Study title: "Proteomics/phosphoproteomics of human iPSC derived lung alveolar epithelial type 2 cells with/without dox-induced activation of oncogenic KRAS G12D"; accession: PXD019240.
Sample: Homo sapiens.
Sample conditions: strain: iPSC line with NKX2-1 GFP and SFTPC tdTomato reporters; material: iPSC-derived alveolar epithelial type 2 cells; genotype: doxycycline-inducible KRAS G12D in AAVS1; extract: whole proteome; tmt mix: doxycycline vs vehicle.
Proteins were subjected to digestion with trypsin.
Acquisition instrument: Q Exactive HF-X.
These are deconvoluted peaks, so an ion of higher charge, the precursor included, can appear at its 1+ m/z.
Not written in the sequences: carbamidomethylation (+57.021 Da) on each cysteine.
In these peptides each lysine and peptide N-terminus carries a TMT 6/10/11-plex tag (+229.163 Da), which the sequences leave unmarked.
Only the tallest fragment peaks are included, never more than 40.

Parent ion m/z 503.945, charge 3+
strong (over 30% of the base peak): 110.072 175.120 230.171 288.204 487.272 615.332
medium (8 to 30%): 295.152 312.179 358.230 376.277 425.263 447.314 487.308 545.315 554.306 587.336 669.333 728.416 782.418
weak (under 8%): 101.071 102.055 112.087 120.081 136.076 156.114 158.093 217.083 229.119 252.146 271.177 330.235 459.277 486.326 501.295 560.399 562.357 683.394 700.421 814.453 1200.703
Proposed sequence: QEQLLDEIHR
Estimated confidence: confident
Competing matches: none in contention
Modified residues: only the fixed ones | Formula: C62[13C]4H109N18[15N]O21 | Calculated mass: 1508.8150 Da | Intensity explained: 65% | Cleavages seen: 9 of 9 | Protein match: Centrosomal protein of 128 kDa (CEP128, Q6ZU80) | Position in protein: 923-932 | Observed mass: 1508.813 Da | Order taken from the database: none
Interpreted peaks: 175.120 [y1]; 312.179 [y2]; 425.263 [y3]; 554.306 [y4]; 669.333 [y5]; 782.418 [y6]; 358.230 [b1]; 487.272 [b2]; 615.332 [b3]; 728.416 [b4]; 158.093 [y1-17]; 295.152 [y2-17]; 330.235 [a1]; 459.277 [a2]; 587.336 [a3]; 700.421 [a4]; 229.119 [int. LD]; 101.071 [imm. Q]; 102.055 [imm. E]; 110.072 [imm. H]; 112.087 [imm. R-17]; 230.171 [whole tag]